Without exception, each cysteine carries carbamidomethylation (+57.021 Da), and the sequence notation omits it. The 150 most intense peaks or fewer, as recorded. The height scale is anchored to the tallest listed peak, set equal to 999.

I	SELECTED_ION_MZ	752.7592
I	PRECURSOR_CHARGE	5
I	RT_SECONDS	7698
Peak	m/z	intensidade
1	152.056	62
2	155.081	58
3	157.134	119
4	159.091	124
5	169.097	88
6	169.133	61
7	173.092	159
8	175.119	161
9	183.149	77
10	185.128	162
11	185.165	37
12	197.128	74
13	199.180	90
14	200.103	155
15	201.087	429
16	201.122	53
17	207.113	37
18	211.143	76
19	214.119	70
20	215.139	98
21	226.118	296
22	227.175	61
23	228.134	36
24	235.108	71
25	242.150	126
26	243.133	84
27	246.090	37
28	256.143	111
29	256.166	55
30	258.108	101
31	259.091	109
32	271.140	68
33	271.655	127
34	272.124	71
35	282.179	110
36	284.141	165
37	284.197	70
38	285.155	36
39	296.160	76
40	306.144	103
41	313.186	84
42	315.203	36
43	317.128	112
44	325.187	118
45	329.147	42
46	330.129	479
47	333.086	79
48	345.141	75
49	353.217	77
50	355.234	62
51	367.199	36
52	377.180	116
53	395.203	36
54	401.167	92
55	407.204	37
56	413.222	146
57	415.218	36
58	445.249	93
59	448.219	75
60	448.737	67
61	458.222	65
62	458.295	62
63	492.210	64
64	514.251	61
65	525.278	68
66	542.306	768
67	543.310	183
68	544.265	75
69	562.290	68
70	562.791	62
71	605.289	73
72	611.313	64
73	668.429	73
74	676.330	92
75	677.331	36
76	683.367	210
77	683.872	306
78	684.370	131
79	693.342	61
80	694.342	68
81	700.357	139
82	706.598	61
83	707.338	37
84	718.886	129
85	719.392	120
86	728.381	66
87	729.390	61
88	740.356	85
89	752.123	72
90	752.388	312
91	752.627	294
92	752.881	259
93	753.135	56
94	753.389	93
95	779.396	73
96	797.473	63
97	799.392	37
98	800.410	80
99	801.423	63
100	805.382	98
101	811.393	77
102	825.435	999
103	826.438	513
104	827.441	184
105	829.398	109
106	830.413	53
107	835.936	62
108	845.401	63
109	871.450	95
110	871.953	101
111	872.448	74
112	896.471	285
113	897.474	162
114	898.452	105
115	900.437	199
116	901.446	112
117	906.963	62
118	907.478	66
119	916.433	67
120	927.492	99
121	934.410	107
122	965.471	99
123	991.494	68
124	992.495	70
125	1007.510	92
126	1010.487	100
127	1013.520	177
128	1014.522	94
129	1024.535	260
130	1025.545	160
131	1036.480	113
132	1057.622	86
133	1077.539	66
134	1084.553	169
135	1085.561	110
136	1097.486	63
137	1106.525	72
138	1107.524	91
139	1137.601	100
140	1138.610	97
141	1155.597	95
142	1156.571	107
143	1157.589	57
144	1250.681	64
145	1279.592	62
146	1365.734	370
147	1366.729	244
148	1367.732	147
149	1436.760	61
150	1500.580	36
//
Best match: LSEQFAEEYGCDAPQVSAQEAAQLLQAPWPGNVR
P(correct): 0.90
Molecular formula: C164H247N45O55S; Monoisotopic mass: 3758.7635 Da; Intensity explained: 35%; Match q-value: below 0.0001; Protein: C4-dicarboxylate transport transcriptional regulatory protein DctD (dctD-1, Q5LS76); Species: Ruegeria pomeroyi; Measured neutral mass: 3758.760 Da; Order not fixed by the main ion series: L1-S2, E3-Q4, G10-A13, P14-Q23, G31-V33
Labelled peaks:
159.091 → immonium W
175.119 → y1
201.122 → b2
271.140 → int(AAQ)
271.655 → y5++
272.124 → int(EAA)
313.186 → int(AQL)
325.187 → int(PQV)
329.147 → int(AQE)
333.086 → int(GCD)
345.141 → int(SEQ)
355.234 → int(QLL)
413.222 → y7++
445.249 → y4
448.737 → y8++
458.222 → b4
492.210 → int(SEQF)
525.278 → y5-NH3
542.306 → y5
543.310 → y5 13C
605.289 → b5
611.313 → int(PQVSAQ)
676.330 → b6
677.331 → b6 13C
728.381 → y6
729.390 → y6 13C
805.382 → b7
825.435 → y7
826.438 → y7 13C
827.441 → y7 13C2
896.471 → y8
897.474 → y8 13C
934.410 → b8
1007.510 → y9-NH3
1024.535 → y9
1025.545 → y9 13C
1097.486 → b9
1137.601 → y10
1138.610 → y10 13C
1157.589 → y22-NH3++
1250.681 → y11
1500.580 → b13
Probably mixed in: AEEIAAAYAPLAALAEGVHMTR (3+, m/z 752.38): b2 201.087, b3 330.129, y3 407.204, b5 514.251, y4 544.265, y6 700.357, y7 829.398, y8 900.437, y9 1013.520, y10 1084.553, y11 1155.597, y13 1365.734, y14 1436.760

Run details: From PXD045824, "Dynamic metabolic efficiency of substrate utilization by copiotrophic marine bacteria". The study covers Alteromonas macleodii and Ruegeria pomeroyi DSS-3. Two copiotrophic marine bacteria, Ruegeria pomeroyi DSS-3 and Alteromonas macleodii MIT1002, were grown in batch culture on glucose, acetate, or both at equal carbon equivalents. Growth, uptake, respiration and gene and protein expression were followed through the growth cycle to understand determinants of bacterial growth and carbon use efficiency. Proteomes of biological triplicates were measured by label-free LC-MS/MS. Experimental condition: strain: DSS-3; material: cells; medium: glucose + acetate. For digestion, trypsin was used. The measurements were made on Orbitrap Fusion.